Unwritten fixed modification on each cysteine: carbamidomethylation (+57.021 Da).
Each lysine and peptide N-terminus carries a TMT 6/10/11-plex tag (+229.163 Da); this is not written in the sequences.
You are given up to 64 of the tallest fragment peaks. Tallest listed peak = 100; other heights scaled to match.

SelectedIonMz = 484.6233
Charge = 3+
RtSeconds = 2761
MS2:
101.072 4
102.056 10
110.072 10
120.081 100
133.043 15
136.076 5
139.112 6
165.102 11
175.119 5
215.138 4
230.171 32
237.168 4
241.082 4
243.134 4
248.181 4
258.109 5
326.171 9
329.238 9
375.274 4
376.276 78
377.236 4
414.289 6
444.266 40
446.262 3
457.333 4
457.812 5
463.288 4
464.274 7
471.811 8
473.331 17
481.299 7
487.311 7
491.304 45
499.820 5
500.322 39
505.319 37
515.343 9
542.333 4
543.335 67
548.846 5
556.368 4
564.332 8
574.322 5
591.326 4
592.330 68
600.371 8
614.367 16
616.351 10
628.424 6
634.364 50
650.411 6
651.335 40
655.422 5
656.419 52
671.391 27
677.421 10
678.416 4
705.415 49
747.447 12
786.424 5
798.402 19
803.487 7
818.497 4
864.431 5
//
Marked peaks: {"y1 +K": 376.276, "y2 +E": 505.319, "y3 +E": 634.364, "y4 +L": 747.447, "b1 +F": 377.236, "b2 +S": 464.274, "b3 +Q": 592.330, "b4 +L": 705.415, "b5 +L": 818.497, "y2-H2O": 487.311, "y3-H2O": 616.351, "b2-H2O": 446.262, "b3-H2O": 574.322, "a3": 564.332, "a4": 677.421, "internal-LE-CO": 215.138, "internal-LE": 243.134, "imm(Q)": 101.072, "imm(E)": 102.056, "imm(F)": 120.081, "tag ion": 230.171}
Candidate peptides:
- FSQLLEEK, near certain
Formula: C61[13C]8H112N12[15N]2O19; Precursor mass error: +3.0 ppm; Intensity explained: 47%; Protein match: Golgin B1 (Golgb1, G3V6A8); Location: 3023-3030; Organism: Rattus norvegicus

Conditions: Origin (species): Rattus norvegicus. Sample conditions: material: adenohypophysis; multiplexed conditions: negative control and GnRH (gonadorelin) treated. Protease for the digest: trypsin. The measurements used Q Exactive HF as the mass spectrometer and HCD for fragmentation.